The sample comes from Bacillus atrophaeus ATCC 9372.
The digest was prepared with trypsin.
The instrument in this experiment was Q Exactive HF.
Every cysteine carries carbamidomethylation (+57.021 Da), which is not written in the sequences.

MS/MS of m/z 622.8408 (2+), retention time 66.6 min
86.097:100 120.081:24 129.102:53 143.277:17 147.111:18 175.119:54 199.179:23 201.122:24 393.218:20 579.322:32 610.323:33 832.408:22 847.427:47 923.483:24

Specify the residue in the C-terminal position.
Arginine, i.e. R.

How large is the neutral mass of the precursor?
Take the m/z, subtract 1.00728, multiply what remains by 2, and you get 1243.667 Da.

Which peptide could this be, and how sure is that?
GAIRPDIEAFR
Match probability: 0.99

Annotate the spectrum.
immonium L/I (86.097) | immonium F (120.081) | y1 (175.119) | y3 (393.218) | b6 (610.323) | y7 (847.427) | b9 (923.483)

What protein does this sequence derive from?
tRNA uridine(34) hydroxylase (trhO, A0ABN3ZL41), residues 147 to 157.